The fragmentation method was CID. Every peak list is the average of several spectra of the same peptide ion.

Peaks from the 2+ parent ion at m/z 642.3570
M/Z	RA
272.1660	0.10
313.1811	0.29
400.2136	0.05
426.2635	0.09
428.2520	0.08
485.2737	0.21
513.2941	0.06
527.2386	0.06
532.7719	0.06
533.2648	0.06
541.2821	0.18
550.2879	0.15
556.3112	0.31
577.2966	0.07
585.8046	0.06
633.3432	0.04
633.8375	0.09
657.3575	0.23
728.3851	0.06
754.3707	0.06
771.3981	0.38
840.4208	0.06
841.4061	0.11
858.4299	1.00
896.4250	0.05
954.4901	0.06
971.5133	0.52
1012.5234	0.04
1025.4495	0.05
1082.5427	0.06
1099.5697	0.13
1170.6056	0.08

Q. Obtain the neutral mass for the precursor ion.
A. From (m/z − 1.00728) × 2 we get 1282.699 Da.

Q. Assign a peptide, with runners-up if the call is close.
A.
1) IAQLSNTAGGVPR (firm)

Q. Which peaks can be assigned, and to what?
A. 272.1660 = y2+, 313.1811 = b3+, 400.2136 = internal AQLS, 426.2635 = b4+, 428.2520 = y4+, 485.2737 = y5+, 513.2941 = b5+, 541.2821 = y11-H2O++, 550.2879 = y11++, 556.3112 = y6+, 577.2966 = y12-NH3++, 585.8046 = y12++, 633.3432 = precursor-H2O++, 633.8375 = precursor-NH3++, 657.3575 = y7+, 728.3851 = b7+, 754.3707 = y8-NH3+, 771.3981 = y8+, 840.4208 = y9-H2O+, 841.4061 = y9-NH3+, 858.4299 = y9+, 896.4250 = b10-NH3+, 954.4901 = y10-NH3+, 971.5133 = y10+, 1012.5234 = b11+, 1082.5427 = y11-NH3+, 1099.5697 = y11+, 1170.6056 = y12+